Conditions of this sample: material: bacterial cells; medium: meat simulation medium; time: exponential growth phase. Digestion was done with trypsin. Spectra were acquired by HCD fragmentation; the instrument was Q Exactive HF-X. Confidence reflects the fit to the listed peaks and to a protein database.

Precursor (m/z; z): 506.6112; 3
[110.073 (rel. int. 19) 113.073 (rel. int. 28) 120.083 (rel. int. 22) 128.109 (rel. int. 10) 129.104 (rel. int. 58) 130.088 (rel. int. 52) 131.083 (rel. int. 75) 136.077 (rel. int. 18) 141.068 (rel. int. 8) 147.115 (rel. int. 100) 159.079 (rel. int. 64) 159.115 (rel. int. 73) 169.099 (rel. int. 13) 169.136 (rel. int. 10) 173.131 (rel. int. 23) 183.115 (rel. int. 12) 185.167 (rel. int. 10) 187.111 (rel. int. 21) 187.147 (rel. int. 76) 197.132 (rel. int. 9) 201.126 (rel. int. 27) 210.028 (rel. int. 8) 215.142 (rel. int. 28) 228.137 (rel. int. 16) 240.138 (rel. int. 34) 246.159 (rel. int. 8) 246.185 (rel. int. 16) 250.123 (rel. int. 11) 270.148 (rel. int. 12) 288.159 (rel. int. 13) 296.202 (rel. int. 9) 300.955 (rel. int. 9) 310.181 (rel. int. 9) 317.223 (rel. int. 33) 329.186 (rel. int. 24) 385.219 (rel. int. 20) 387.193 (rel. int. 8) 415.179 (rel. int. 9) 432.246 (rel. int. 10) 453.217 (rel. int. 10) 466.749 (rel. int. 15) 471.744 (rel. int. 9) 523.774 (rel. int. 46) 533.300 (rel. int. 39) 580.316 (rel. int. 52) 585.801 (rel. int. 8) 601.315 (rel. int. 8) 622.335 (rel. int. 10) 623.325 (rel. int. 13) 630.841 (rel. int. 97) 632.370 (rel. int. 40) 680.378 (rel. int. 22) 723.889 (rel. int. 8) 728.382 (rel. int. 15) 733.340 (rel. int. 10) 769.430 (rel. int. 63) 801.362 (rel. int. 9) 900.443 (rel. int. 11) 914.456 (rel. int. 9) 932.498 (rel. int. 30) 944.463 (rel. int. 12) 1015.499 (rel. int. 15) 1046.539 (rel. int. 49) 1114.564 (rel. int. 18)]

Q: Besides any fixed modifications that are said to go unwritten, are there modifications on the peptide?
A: The answer is no.

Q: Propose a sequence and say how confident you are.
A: ASVTLNYHVTDAVK
P(correct): 99%

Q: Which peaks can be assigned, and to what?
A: 110.073 immonium H; 129.104 y1-H2O; 130.088 y1-NH3; 131.083 a2; 136.077 immonium Y; 141.068 b2-H2O; 147.115 y1; 159.079 b2; 159.115 y3^2; 169.099 internal-SV-H2O; 173.131 internal-VT-CO; 183.115 internal-VT-H2O; 187.111 internal-SV; 187.147 internal-TL-CO; 197.132 internal-TL-H2O; 201.126 internal-VT; 215.142 internal-TL; 228.137 internal-LN; 240.138 b3-H2O; 246.185 y2; 270.148 internal-SVT-H2O; 288.159 internal-SVT; 317.223 y3; 329.186 internal-TLN; 385.219 y7^2; 387.193 internal-VTDA; 415.179 internal-NYH; 432.246 y4; 453.217 internal-HVTD; 466.749 y8^2; 523.774 y9^2; 533.300 y5; 580.316 y10^2; 630.841 y11^2; 632.370 y6; 680.378 y12^2; 723.889 y13^2; 769.430 y7; 932.498 y8; 1046.539 y9

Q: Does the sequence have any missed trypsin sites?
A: It has none.

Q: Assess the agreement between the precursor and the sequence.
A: m/z calculated: 506.6035. Resulting error: +15.3 ppm.

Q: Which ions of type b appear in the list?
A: b2.